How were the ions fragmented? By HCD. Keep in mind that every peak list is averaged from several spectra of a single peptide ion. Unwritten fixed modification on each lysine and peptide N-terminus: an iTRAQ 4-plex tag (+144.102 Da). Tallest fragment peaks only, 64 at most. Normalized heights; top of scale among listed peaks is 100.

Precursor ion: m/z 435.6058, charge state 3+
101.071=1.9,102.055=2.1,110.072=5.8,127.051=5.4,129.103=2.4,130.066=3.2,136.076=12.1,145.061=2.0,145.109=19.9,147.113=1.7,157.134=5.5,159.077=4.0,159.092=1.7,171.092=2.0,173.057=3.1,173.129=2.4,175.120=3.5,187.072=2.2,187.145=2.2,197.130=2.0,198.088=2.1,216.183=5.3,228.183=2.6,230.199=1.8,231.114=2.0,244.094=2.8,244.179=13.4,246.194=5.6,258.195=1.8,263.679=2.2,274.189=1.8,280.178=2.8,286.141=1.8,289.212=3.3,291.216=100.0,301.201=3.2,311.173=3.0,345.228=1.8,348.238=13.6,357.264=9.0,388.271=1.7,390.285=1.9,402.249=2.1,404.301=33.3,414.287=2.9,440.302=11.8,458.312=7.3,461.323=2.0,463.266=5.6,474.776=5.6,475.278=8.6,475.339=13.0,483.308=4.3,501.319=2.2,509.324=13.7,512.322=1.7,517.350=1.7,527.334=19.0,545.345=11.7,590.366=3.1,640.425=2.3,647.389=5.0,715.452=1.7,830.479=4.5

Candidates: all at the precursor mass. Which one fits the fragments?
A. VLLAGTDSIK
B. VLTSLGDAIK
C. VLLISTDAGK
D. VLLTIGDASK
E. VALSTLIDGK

B, i.e. VLTSLGDAIK. Matched b and y fragment ions: 5 for A, 12 for B, 5 for C, 5 for D and 5 for E.

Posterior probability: 99%
Annotation:
m/z 291.216: y1
m/z 404.301: y2
m/z 475.339: y3
m/z 590.366: y4
m/z 647.389: y5
m/z 474.776: y8 2+
m/z 244.179: b1
m/z 357.264: b2
m/z 458.312: b3
m/z 545.345: b4
m/z 715.452: b6
m/z 830.479: b7
m/z 274.189: y1-NH3
m/z 440.302: b3-H2O
m/z 527.334: b4-H2O
m/z 640.425: b5-H2O
m/z 216.183: a1
m/z 517.350: a4
m/z 145.061: int(GD-CO)
m/z 159.077: int(DA-CO)
m/z 173.057: int(GD)
m/z 187.072: int(DA)
m/z 244.094: int(GDA)
m/z 286.141: int(LGD)
m/z 145.109: tag ion